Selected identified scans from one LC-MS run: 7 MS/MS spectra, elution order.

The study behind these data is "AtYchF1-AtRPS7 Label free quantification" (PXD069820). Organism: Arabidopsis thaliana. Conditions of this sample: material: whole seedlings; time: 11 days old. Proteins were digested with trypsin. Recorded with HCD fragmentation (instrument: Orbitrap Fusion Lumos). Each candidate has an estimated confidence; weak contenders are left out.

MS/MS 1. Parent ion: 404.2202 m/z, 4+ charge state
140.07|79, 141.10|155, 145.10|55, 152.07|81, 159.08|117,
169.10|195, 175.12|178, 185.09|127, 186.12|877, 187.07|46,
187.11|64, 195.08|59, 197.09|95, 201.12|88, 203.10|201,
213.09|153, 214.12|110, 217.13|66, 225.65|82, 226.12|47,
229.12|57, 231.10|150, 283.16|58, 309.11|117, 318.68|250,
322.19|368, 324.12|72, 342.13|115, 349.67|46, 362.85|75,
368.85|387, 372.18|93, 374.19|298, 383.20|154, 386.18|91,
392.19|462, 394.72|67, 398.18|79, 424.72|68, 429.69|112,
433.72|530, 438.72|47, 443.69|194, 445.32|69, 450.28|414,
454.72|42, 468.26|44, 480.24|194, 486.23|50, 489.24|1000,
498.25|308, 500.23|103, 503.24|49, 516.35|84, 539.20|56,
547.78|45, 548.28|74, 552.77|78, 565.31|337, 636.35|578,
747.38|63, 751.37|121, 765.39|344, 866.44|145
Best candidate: DRPYGHC[Carbamidomethyl]LVAGLKK
Confidence in the match: 90%
Calculated mass: 1612.8508 Da; Precursor error: +0.6 ppm
Ions assigned:
140.07|79 "unassigned", 141.10|155 "unassigned", 145.10|55 "unassigned", 152.07|81 "unassigned", 159.08|117 "unassigned",
169.10|195 "unassigned", 175.12|178 "unassigned", 185.09|127 "unassigned", 186.12|877 "unassigned", 187.07|46 "unassigned",
187.11|64 "unassigned", 195.08|59 "unassigned", 197.09|95 "unassigned", 201.12|88 "unassigned", 203.10|201 "unassigned",
213.09|153 "unassigned", 214.12|110 "unassigned", 217.13|66 "unassigned", 225.65|82 "unassigned", 226.12|47 "unassigned",
229.12|57 "unassigned", 231.10|150 "unassigned", 283.16|58 "unassigned", 309.11|117 "unassigned", 318.68|250 "unassigned",
322.19|368 "unassigned", 324.12|72 "unassigned", 342.13|115 "unassigned", 349.67|46 "unassigned", 362.85|75 "unassigned",
368.85|387 "unassigned", 372.18|93 "unassigned", 374.19|298 "unassigned", 383.20|154 "unassigned", 386.18|91 "unassigned",
392.19|462 "unassigned", 394.72|67 "unassigned", 398.18|79 "unassigned", 424.72|68 "unassigned", 429.69|112 "unassigned",
433.72|530 "unassigned", 438.72|47 "unassigned", 443.69|194 "b7 2+", 445.32|69 "y4", 450.28|414 "unassigned",
454.72|42 "unassigned", 468.26|44 "unassigned", 480.24|194 "unassigned", 486.23|50 "unassigned", 489.24|1000 "unassigned",
498.25|308 "unassigned", 500.23|103 "b8 2+", 503.24|49 "unassigned", 516.35|84 "y5", 539.20|56 "unassigned",
547.78|45 "unassigned", 548.28|74 "unassigned", 552.77|78 "unassigned", 565.31|337 "unassigned", 636.35|578 "unassigned",
747.38|63 "unassigned", 751.37|121 "unassigned", 765.39|344 "unassigned", 866.44|145 "unassigned"
Likely also present: NVETEADKFR, 3+, precursor 403.54. Ions: 175.12 = y1, 214.12 = b2, 322.19 = y2, 450.28 = y3, 565.31 = y4, 636.35 = y5, 765.39 = y6, 866.44 = y7

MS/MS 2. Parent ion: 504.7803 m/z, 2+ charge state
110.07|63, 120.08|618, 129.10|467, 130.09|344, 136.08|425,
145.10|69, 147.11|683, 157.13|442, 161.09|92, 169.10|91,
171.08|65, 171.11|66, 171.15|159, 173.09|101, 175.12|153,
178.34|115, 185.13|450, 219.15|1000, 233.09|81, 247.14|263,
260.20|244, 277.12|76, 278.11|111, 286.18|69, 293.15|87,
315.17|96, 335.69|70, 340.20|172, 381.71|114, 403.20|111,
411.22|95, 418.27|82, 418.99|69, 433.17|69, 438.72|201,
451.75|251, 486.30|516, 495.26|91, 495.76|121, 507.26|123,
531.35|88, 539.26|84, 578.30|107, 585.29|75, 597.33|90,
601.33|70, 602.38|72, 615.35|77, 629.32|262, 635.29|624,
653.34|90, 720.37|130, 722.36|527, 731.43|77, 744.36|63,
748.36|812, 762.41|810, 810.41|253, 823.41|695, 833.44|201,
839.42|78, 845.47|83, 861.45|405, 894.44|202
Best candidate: FVFEPNKK
Confidence in the match: 98%
Calculated mass: 1007.5440 Da; Precursor error: +2.0 ppm
Ions assigned:
110.07|63 "unassigned", 120.08|618 "F immonium", 129.10|467 "y1-H2O", 130.09|344 "y1-NH3", 136.08|425 "unassigned",
145.10|69 "unassigned", 147.11|683 "y1", 157.13|442 "unassigned", 161.09|92 "unassigned", 169.10|91 "unassigned",
171.08|65 "unassigned", 171.11|66 "unassigned", 171.15|159 "unassigned", 173.09|101 "unassigned", 175.12|153 "unassigned",
178.34|115 "unassigned", 185.13|450 "unassigned", 219.15|1000 "a2", 233.09|81 "unassigned", 247.14|263 "b2",
260.20|244 "unassigned", 277.12|76 "unassigned", 278.11|111 "unassigned", 286.18|69 "unassigned", 293.15|87 "unassigned",
315.17|96 "unassigned", 335.69|70 "unassigned", 340.20|172 "internal PNK", 381.71|114 "y6 2+", 403.20|111 "unassigned",
411.22|95 "unassigned", 418.27|82 "unassigned", 418.99|69 "unassigned", 433.17|69 "unassigned", 438.72|201 "unassigned",
451.75|251 "unassigned", 486.30|516 "y4", 495.26|91 "unassigned", 495.76|121 "unassigned", 507.26|123 "unassigned",
531.35|88 "unassigned", 539.26|84 "unassigned", 578.30|107 "unassigned", 585.29|75 "unassigned", 597.33|90 "y5-H2O",
601.33|70 "unassigned", 602.38|72 "unassigned", 615.35|77 "y5", 629.32|262 "unassigned", 635.29|624 "unassigned",
653.34|90 "unassigned", 720.37|130 "unassigned", 722.36|527 "unassigned", 731.43|77 "unassigned", 744.36|63 "unassigned",
748.36|812 "unassigned", 762.41|810 "y6", 810.41|253 "unassigned", 823.41|695 "unassigned", 833.44|201 "unassigned",
839.42|78 "unassigned", 845.47|83 "unassigned", 861.45|405 "unassigned", 894.44|202 "unassigned"
Likely also present: LATSGANFAR, 2+, precursor 504.27. Ions: 175.12 = y1, 185.13 = b2, 286.18 = b3, 507.26 = y4, 578.30 = y5, 722.36 = y7, 823.41 = y8, 894.44 = y9

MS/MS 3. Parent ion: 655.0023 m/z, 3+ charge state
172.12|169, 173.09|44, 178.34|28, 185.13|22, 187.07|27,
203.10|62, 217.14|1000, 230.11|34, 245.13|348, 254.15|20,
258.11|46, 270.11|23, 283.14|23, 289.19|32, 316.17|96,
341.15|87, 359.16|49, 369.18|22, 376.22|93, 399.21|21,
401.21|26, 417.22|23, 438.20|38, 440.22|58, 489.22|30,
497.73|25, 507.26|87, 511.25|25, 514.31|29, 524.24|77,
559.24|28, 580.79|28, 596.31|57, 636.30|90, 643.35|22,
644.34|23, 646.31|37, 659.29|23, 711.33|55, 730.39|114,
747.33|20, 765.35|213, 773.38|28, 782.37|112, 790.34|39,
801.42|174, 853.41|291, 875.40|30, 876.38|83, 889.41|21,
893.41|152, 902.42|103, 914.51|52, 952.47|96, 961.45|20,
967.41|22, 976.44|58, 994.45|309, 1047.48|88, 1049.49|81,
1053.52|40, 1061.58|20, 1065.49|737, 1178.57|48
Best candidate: KAASQSAEEFLASENRPK
Confidence in the match: 90%
Calculated mass: 1961.9807 Da; Precursor error: +2.2 ppm
Ions assigned:
172.12|169 "unassigned", 173.09|44 "unassigned", 178.34|28 "unassigned", 185.13|22 "unassigned", 187.07|27 "unassigned",
203.10|62 "unassigned", 217.14|1000 "unassigned", 230.11|34 "unassigned", 245.13|348 "unassigned", 254.15|20 "b3-NH3",
258.11|46 "unassigned", 270.11|23 "unassigned", 283.14|23 "unassigned", 289.19|32 "unassigned", 316.17|96 "unassigned",
341.15|87 "unassigned", 359.16|49 "unassigned", 369.18|22 "unassigned", 376.22|93 "unassigned", 399.21|21 "unassigned",
401.21|26 "y7 2+", 417.22|23 "unassigned", 438.20|38 "unassigned", 440.22|58 "unassigned", 489.22|30 "unassigned",
497.73|25 "unassigned", 507.26|87 "unassigned", 511.25|25 "unassigned", 514.31|29 "y4", 524.24|77 "unassigned",
559.24|28 "unassigned", 580.79|28 "unassigned", 596.31|57 "unassigned", 636.30|90 "unassigned", 643.35|22 "y5",
644.34|23 "b7", 646.31|37 "unassigned", 659.29|23 "unassigned", 711.33|55 "unassigned", 730.39|114 "y6",
747.33|20 "unassigned", 765.35|213 "unassigned", 773.38|28 "b8", 782.37|112 "b15 2+", 790.34|39 "unassigned",
801.42|174 "y7", 853.41|291 "unassigned", 875.40|30 "unassigned", 876.38|83 "unassigned", 889.41|21 "unassigned",
893.41|152 "unassigned", 902.42|103 "b9", 914.51|52 "y8", 952.47|96 "unassigned", 961.45|20 "unassigned",
967.41|22 "unassigned", 976.44|58 "unassigned", 994.45|309 "unassigned", 1047.48|88 "unassigned", 1049.49|81 "b10",
1053.52|40 "unassigned", 1061.58|20 "y9", 1065.49|737 "unassigned", 1178.57|48 "unassigned"
Likely also present: MIATQEEMSAAK, 2+, precursor 655.31. Ions: 245.13 = b2, 289.19 = y3, 316.17 = b3, 376.22 = y4, 417.22 = b4, 507.26 = y5, 636.30 = y6, 765.35 = y7, 893.41 = y8, 994.45 = y9, 1065.49 = y10, 1178.57 = y11

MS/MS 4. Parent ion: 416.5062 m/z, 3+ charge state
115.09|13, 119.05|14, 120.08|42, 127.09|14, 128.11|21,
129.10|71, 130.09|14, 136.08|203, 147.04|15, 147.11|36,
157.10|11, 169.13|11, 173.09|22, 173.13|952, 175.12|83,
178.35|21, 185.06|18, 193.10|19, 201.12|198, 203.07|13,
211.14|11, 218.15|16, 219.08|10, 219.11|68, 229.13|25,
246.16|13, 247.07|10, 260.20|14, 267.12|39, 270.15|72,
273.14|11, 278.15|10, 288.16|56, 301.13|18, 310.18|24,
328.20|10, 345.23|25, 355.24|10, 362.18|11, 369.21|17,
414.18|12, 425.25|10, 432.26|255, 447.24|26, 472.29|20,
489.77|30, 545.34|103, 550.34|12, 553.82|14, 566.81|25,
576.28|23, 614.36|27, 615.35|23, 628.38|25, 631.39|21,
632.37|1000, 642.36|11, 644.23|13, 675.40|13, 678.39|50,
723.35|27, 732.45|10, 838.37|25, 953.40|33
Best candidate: YMDDFEHYK
Confidence in the match: 90%
Calculated mass: 1246.4965 Da; Precursor error: +0.2 ppm
Ions assigned:
115.09|13 "unassigned", 119.05|14 "unassigned", 120.08|42 "F immonium", 127.09|14 "unassigned", 128.11|21 "unassigned",
129.10|71 "y1-H2O", 130.09|14 "y1-NH3", 136.08|203 "Y immonium", 147.04|15 "unassigned", 147.11|36 "y1",
157.10|11 "unassigned", 169.13|11 "unassigned", 173.09|22 "unassigned", 173.13|952 "unassigned", 175.12|83 "unassigned",
178.35|21 "unassigned", 185.06|18 "unassigned", 193.10|19 "unassigned", 201.12|198 "unassigned", 203.07|13 "unassigned",
211.14|11 "unassigned", 218.15|16 "unassigned", 219.08|10 "unassigned", 219.11|68 "unassigned", 229.13|25 "unassigned",
246.16|13 "unassigned", 247.07|10 "unassigned", 260.20|14 "unassigned", 267.12|39 "a2", 270.15|72 "unassigned",
273.14|11 "unassigned", 278.15|10 "unassigned", 288.16|56 "unassigned", 301.13|18 "unassigned", 310.18|24 "y2",
328.20|10 "unassigned", 345.23|25 "unassigned", 355.24|10 "unassigned", 362.18|11 "y5 2+", 369.21|17 "unassigned",
414.18|12 "unassigned", 425.25|10 "unassigned", 432.26|255 "unassigned", 447.24|26 "y3", 472.29|20 "unassigned",
489.77|30 "unassigned", 545.34|103 "unassigned", 550.34|12 "unassigned", 553.82|14 "unassigned", 566.81|25 "unassigned",
576.28|23 "y4", 614.36|27 "unassigned", 615.35|23 "unassigned", 628.38|25 "unassigned", 631.39|21 "unassigned",
632.37|1000 "unassigned", 642.36|11 "unassigned", 644.23|13 "unassigned", 675.40|13 "unassigned", 678.39|50 "unassigned",
723.35|27 "y5", 732.45|10 "unassigned", 838.37|25 "y6", 953.40|33 "y7"

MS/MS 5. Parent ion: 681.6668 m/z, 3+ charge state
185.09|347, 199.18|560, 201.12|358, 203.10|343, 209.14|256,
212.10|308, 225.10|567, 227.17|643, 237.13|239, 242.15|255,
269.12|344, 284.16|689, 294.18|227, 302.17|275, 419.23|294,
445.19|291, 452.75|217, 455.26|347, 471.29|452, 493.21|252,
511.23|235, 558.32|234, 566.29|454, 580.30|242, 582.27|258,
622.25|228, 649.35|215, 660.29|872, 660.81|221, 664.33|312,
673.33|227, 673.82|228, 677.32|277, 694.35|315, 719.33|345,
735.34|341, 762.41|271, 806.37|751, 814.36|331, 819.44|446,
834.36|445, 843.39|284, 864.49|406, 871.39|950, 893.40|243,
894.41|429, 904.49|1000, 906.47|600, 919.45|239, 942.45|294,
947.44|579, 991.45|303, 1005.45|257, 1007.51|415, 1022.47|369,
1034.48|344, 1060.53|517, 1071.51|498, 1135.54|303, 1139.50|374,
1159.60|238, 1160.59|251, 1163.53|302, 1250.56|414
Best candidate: RSGGGMGGPGGPGNPLQFGQSK
Confidence in the match: 90%
Calculated mass: 2041.9752 Da; Precursor error: +1.6 ppm
Ions assigned:
185.09|347 "unassigned", 199.18|560 "unassigned", 201.12|358 "unassigned", 203.10|343 "unassigned", 209.14|256 "unassigned",
212.10|308 "internal GGP", 225.10|567 "unassigned", 227.17|643 "unassigned", 237.13|239 "unassigned", 242.15|255 "unassigned",
269.12|344 "internal PGN", 284.16|689 "unassigned", 294.18|227 "unassigned", 302.17|275 "unassigned", 419.23|294 "y4",
445.19|291 "unassigned", 452.75|217 "y8 2+", 455.26|347 "unassigned", 471.29|452 "unassigned", 493.21|252 "unassigned",
511.23|235 "unassigned", 558.32|234 "unassigned", 566.29|454 "y5", 580.30|242 "unassigned", 582.27|258 "unassigned",
622.25|228 "unassigned", 649.35|215 "unassigned", 660.29|872 "b8", 660.81|221 "unassigned", 664.33|312 "unassigned",
673.33|227 "unassigned", 673.82|228 "unassigned", 677.32|277 "y6-NH3", 694.35|315 "y6", 719.33|345 "unassigned",
735.34|341 "unassigned", 762.41|271 "unassigned", 806.37|751 "unassigned", 814.36|331 "b10", 819.44|446 "unassigned",
834.36|445 "unassigned", 843.39|284 "a11", 864.49|406 "unassigned", 871.39|950 "b11", 893.40|243 "unassigned",
894.41|429 "unassigned", 904.49|1000 "y8", 906.47|600 "unassigned", 919.45|239 "unassigned", 942.45|294 "unassigned",
947.44|579 "unassigned", 991.45|303 "unassigned", 1005.45|257 "unassigned", 1007.51|415 "unassigned", 1022.47|369 "unassigned",
1034.48|344 "unassigned", 1060.53|517 "unassigned", 1071.51|498 "unassigned", 1135.54|303 "unassigned", 1139.50|374 "b14",
1159.60|238 "unassigned", 1160.59|251 "unassigned", 1163.53|302 "unassigned", 1250.56|414 "unassigned"

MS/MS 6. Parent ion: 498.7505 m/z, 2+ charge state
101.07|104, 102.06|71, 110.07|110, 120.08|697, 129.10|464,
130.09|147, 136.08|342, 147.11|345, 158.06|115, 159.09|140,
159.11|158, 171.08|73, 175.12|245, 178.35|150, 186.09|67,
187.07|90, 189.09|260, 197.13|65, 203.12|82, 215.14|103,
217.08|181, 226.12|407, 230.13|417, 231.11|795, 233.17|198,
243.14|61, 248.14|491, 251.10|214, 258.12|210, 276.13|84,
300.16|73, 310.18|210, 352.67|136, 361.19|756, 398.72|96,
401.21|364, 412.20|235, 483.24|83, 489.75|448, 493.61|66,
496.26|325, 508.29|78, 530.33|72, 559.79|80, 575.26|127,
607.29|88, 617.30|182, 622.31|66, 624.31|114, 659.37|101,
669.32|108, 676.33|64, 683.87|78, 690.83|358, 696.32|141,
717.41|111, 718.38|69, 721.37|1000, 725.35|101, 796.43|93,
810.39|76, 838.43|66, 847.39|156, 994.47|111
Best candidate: QFPQWYK
Confidence in the match: 99%
Calculated mass: 995.4865 Da; Precursor error: -0.1 ppm
Ions assigned:
101.07|104 "a1", 102.06|71 "unassigned", 110.07|110 "unassigned", 120.08|697 "F immonium", 129.10|464 "y1-H2O",
130.09|147 "y1-NH3", 136.08|342 "Y immonium", 147.11|345 "y1", 158.06|115 "unassigned", 159.09|140 "W immonium",
159.11|158 "unassigned", 171.08|73 "unassigned", 175.12|245 "unassigned", 178.35|150 "unassigned", 186.09|67 "unassigned",
187.07|90 "unassigned", 189.09|260 "unassigned", 197.13|65 "unassigned", 203.12|82 "unassigned", 215.14|103 "unassigned",
217.08|181 "unassigned", 226.12|407 "internal PQ", 230.13|417 "unassigned", 231.11|795 "unassigned", 233.17|198 "unassigned",
243.14|61 "unassigned", 248.14|491 "a2", 251.10|214 "unassigned", 258.12|210 "b2-H2O", 276.13|84 "b2",
300.16|73 "unassigned", 310.18|210 "y2", 352.67|136 "y5-NH3 2+", 361.19|756 "y5 2+", 398.72|96 "unassigned",
401.21|364 "unassigned", 412.20|235 "internal PQW", 483.24|83 "b4-H2O", 489.75|448 "p-H2O 2+", 493.61|66 "unassigned",
496.26|325 "y3", 508.29|78 "unassigned", 530.33|72 "unassigned", 559.79|80 "unassigned", 575.26|127 "internal PQWY",
607.29|88 "y4-NH3", 617.30|182 "unassigned", 622.31|66 "unassigned", 624.31|114 "y4", 659.37|101 "unassigned",
669.32|108 "b5-H2O", 676.33|64 "unassigned", 683.87|78 "unassigned", 690.83|358 "unassigned", 696.32|141 "unassigned",
717.41|111 "unassigned", 718.38|69 "unassigned", 721.37|1000 "y5", 725.35|101 "unassigned", 796.43|93 "unassigned",
810.39|76 "unassigned", 838.43|66 "unassigned", 847.39|156 "unassigned", 994.47|111 "unassigned"

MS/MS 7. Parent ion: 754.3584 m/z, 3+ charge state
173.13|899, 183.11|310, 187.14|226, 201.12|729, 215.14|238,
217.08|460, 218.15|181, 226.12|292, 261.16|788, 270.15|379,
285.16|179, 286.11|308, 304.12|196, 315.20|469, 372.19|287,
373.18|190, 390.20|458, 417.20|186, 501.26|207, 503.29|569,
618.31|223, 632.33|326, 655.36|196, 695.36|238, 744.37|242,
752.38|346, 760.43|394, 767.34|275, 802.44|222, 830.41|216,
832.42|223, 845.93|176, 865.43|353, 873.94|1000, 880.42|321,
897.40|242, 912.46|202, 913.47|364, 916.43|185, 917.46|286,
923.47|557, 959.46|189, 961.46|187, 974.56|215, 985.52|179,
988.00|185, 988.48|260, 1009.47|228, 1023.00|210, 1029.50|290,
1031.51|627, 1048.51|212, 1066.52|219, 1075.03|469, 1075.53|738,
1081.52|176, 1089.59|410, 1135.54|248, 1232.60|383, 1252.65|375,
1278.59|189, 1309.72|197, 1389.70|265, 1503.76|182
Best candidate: DKGKEEDNLPSMDALDINEK
Confidence in the match: 90%
Calculated mass: 2260.0529 Da; Precursor error: +0.2 ppm
Ions assigned:
173.13|899 "unassigned", 183.11|310 "unassigned", 187.14|226 "unassigned", 201.12|729 "unassigned", 215.14|238 "unassigned",
217.08|460 "unassigned", 218.15|181 "unassigned", 226.12|292 "b2-H2O", 261.16|788 "unassigned", 270.15|379 "unassigned",
285.16|179 "unassigned", 286.11|308 "unassigned", 304.12|196 "unassigned", 315.20|469 "unassigned", 372.19|287 "y3-H2O",
373.18|190 "y3-NH3", 390.20|458 "y3", 417.20|186 "unassigned", 501.26|207 "unassigned", 503.29|569 "y4",
618.31|223 "y5", 632.33|326 "unassigned", 655.36|196 "unassigned", 695.36|238 "unassigned", 744.37|242 "unassigned",
752.38|346 "unassigned", 760.43|394 "unassigned", 767.34|275 "unassigned", 802.44|222 "y7", 830.41|216 "unassigned",
832.42|223 "unassigned", 845.93|176 "unassigned", 865.43|353 "unassigned", 873.94|1000 "unassigned", 880.42|321 "unassigned",
897.40|242 "unassigned", 912.46|202 "unassigned", 913.47|364 "unassigned", 916.43|185 "unassigned", 917.46|286 "y8",
923.47|557 "unassigned", 959.46|189 "unassigned", 961.46|187 "unassigned", 974.56|215 "unassigned", 985.52|179 "unassigned",
988.00|185 "unassigned", 988.48|260 "unassigned", 1009.47|228 "y18 2+", 1023.00|210 "unassigned", 1029.50|290 "b9",
1031.51|627 "unassigned", 1048.51|212 "y9", 1066.52|219 "unassigned", 1075.03|469 "unassigned", 1075.53|738 "unassigned",
1081.52|176 "unassigned", 1089.59|410 "unassigned", 1135.54|248 "y10", 1232.60|383 "y11", 1252.65|375 "unassigned",
1278.59|189 "unassigned", 1309.72|197 "unassigned", 1389.70|265 "unassigned", 1503.76|182 "unassigned"
Likely also present: LSSEVGWNHYDTIKELENK, 3+, precursor 754.70. Ions: 201.12 = b2, 261.16 = y2, 417.20 = b4, 632.33 = y5, 760.43 = y6, 974.56 = y8, 1089.59 = y9, 1252.65 = y10, 1503.76 = y12